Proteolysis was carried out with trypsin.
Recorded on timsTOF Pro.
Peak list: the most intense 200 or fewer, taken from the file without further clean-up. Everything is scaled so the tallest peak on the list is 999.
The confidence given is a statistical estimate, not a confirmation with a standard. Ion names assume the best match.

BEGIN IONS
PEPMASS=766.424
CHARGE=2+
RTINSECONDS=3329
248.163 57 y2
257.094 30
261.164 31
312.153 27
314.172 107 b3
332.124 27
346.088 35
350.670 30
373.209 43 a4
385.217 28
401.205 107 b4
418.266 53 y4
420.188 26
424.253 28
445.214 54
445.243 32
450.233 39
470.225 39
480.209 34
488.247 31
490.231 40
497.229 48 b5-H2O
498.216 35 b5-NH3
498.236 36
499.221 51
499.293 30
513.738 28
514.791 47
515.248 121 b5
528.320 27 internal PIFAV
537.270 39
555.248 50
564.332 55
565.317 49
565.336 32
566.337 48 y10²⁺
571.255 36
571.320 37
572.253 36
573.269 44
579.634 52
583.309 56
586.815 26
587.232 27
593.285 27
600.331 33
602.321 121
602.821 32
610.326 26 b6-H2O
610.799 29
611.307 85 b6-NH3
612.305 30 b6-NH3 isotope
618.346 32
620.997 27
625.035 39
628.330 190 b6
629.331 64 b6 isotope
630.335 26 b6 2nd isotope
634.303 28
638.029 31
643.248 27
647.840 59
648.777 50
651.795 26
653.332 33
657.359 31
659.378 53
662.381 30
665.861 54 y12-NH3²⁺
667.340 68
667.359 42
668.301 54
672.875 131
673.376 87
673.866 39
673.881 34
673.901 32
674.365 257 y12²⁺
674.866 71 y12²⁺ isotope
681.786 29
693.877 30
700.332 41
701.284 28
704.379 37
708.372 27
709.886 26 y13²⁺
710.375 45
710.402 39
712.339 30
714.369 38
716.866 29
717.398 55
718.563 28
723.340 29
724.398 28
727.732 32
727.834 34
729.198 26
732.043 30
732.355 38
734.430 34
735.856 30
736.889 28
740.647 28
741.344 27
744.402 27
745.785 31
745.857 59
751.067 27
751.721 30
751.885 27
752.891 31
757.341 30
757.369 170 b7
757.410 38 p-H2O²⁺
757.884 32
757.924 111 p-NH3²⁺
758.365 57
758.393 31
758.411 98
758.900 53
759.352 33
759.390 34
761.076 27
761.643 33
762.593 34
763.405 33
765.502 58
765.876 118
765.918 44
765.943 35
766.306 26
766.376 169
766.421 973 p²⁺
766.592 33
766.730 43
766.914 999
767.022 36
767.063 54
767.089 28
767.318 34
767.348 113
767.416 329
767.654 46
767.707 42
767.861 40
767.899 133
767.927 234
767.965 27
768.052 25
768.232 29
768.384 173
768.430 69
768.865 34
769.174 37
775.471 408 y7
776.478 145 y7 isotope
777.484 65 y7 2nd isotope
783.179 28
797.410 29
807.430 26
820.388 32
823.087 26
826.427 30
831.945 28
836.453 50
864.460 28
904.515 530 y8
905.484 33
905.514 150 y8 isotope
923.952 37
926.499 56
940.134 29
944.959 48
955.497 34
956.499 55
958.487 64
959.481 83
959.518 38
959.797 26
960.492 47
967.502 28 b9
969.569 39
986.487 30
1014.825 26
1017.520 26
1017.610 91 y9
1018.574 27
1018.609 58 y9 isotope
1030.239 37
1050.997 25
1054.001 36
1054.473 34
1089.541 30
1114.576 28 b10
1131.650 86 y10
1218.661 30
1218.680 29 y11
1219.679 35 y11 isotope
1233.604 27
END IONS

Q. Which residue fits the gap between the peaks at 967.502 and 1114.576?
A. The gap is 147.074, which matches phenylalanine (F), residue mass 147.068.

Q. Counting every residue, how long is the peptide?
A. Residues: 14.

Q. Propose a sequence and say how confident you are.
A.
1) LAESNIQ(+0.98)PIFAVTK (prob. 99%)